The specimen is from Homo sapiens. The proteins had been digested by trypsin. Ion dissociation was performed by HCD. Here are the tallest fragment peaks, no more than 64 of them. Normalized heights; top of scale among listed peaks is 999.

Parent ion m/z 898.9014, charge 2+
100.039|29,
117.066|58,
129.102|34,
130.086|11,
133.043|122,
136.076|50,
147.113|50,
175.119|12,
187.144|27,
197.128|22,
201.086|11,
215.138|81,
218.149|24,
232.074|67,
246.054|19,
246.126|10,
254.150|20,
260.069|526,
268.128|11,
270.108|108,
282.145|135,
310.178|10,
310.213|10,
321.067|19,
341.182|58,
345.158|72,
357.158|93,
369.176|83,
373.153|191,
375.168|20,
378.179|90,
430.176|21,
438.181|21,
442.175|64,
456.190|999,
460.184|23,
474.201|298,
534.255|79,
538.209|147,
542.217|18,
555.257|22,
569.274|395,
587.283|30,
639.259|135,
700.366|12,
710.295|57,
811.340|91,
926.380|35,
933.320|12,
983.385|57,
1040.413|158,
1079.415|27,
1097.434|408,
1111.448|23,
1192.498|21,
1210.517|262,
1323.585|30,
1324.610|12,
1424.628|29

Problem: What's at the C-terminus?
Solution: Lysine (K)

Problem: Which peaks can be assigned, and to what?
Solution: 456.19 -> b4-H2O | 260.07 -> b2 | 1097.43 -> y11 | 569.27 -> b5-H2O | 474.20 -> b4 | 1210.52 -> y12 | 373.15 -> b3 | 1040.41 -> y10 | 538.21 -> y4 | 639.26 -> y5 | 133.04 -> immonium C(cam) | 357.16 -> internal C[Carbamidomethyl]IT-H2O | 811.34 -> y7 | 378.18 -> y3 | 215.14 -> internal IT | 345.16 -> a3 | 232.07 -> a2 | 710.30 -> y6 | 983.39 -> y9 | 147.11 -> y1 | 926.38 -> y8 | 129.10 -> y1-H2O | 587.28 -> b5 | 1323.59 -> y13 | 1424.63 -> y14 | 100.04 -> b1 | 187.14 -> internal IT-CO | 1079.42 -> y11-H2O | 218.15 -> y2 | 197.13 -> internal IT-H2O | 1192.50 -> y12-H2O | 375.17 -> internal C[Carbamidomethyl]IT | 321.07 -> internal C[Carbamidomethyl]C[Carbamidomethyl] | 700.37 -> b6 | 130.09 -> y1-NH3

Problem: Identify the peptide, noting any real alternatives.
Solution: [Acetyl]-GC[Carbamidomethyl]ITIIGGGDTATC[Carbamidomethyl]C[Carbamidomethyl]AK 0.99